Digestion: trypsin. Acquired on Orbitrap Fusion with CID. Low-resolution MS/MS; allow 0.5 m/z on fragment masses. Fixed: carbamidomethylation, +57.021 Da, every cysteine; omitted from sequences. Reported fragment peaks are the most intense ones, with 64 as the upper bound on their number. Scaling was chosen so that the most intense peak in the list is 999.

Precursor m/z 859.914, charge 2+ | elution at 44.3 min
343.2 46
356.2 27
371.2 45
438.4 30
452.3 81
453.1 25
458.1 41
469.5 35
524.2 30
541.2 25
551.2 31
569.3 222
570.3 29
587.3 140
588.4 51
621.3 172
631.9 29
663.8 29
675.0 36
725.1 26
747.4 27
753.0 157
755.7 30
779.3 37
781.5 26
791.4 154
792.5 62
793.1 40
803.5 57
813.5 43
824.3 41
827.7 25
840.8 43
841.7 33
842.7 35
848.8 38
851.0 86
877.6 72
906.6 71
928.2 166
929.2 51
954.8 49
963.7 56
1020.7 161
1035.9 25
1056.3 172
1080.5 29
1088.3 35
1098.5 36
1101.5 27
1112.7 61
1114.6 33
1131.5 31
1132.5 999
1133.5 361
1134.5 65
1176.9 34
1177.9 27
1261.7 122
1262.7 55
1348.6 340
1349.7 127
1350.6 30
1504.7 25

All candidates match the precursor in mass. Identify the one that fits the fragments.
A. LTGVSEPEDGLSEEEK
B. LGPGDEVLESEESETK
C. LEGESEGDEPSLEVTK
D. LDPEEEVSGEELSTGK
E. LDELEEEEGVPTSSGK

A
b and y ions with a match: 17 for A, 4 for B, 1 for C, 1 for D and 2 for E.

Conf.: 99%
Ions assigned:
- 343.2: a4
- 371.2: b4
- 569.3: b6-H2O
- 587.3: b6
- 588.4: b6 isotope
- 621.3: y5
- 675.0: y12^2
- 753.0: y14^2
- 791.4: y7
- 792.5: y7 isotope
- 803.5: y15^2
- 813.5: b8
- 851.0: precursor-H2O^2
- 906.6: y8
- 1080.5: b11-H2O
- 1098.5: b11
- 1114.6: y10-H2O
- 1132.5: y10
- 1133.5: y10 isotope
- 1261.7: y11
- 1262.7: y11 isotope
- 1348.6: y12
- 1349.7: y12 isotope
- 1504.7: y14